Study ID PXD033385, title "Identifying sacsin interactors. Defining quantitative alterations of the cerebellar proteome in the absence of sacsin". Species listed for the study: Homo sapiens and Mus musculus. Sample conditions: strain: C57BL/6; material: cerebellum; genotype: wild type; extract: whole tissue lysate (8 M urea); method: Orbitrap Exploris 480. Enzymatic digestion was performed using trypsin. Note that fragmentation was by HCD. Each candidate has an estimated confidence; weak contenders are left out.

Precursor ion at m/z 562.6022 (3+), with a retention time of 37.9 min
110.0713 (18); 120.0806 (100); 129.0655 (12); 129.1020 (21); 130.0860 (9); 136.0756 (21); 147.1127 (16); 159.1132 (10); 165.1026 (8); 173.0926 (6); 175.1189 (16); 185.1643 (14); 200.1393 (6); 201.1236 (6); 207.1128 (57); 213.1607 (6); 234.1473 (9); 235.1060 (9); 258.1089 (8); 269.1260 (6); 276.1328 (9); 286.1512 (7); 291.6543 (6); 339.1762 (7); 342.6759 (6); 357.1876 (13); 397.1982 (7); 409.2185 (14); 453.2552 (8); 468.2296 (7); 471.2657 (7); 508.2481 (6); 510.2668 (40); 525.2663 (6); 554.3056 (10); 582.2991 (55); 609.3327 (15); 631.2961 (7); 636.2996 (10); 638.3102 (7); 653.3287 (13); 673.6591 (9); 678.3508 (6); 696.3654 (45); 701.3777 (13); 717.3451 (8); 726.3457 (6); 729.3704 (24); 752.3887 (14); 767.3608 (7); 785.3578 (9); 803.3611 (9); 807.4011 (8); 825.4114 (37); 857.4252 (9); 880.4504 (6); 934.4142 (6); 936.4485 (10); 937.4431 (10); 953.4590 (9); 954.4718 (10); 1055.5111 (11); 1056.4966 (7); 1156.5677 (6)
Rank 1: SFASHTATMVQQYSK [high]
Molecular formula: C73H112N20O24S
From protein: Nuclear receptor coactivator 7 (Ncoa7, Q6DFV7)
Precursor neutral mass: 1684.785 Da
Residues the ladder does not order: S1-F2, A3-H5, A7-T8, Q12-Y13
Interpreted peaks:
110.07 → imm H
120.08 → imm F
129.10 → y1-H2O
130.09 → y1-NH3
136.08 → imm Y
147.11 → y1
207.11 → a2
234.15 → y2
235.11 → b2
508.25 → y4-NH3
525.27 → y4
636.30 → y5-NH3
638.31 → y11-H2O++
653.33 → y5
717.35 → y13-H2O++
726.35 → y13++
752.39 → y6
785.36 → b8-H2O
803.36 → b8
934.41 → b9
1055.51 → y9
1156.57 → y10
Probable co-eluting peptide: ERAPQFQESVTSFR (3+), giving y1 175.12, b2 286.15, b3 357.19, y3 409.22, y4 510.27, b5 582.30, y5 609.33, y6 696.37, b6 729.37, y7 825.41, b7 857.43